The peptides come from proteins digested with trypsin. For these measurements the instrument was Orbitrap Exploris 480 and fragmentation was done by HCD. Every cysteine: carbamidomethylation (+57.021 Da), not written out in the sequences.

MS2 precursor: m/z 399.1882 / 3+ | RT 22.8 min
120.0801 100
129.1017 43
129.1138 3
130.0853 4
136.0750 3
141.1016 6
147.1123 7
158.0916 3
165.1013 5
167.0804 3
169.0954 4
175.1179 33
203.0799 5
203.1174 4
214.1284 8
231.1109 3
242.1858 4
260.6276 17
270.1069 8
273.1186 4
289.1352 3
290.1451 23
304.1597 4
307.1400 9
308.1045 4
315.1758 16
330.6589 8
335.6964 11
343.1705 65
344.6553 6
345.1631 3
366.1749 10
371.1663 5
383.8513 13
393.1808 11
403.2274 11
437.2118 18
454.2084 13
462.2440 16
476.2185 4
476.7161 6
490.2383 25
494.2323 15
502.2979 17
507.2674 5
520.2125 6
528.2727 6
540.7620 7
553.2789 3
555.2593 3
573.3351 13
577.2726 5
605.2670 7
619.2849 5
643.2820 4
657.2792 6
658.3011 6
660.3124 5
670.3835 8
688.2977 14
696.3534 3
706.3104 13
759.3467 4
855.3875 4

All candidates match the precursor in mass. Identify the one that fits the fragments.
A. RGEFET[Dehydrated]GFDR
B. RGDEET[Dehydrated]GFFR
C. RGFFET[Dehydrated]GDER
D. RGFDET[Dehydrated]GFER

Result: A, RGEFET[Dehydrated]GFDR.

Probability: 0.90
Peak annotations: 120.0801 = immonium F | 129.1138 = a1 | 158.0916 = y1-NH3 | 175.1179 = y1 | 214.1284 = b2 | 270.1069 = int ET[Dehydrated]G | 273.1186 = y2-NH3 | 289.1352 = y5++ | 290.1451 = y2 | 315.1758 = a3 | 343.1705 = b3 | 344.6553 = y6-H2O++ | 371.1663 = b7-H2O++ | 393.1808 = p-H2O+++ | 437.2118 = y3 | 462.2440 = a4 | 476.2185 = y4-H2O | 490.2383 = b4 | 494.2323 = y4 | 577.2726 = y5 | 619.2849 = b5 | 688.2977 = y6-H2O | 706.3104 = y6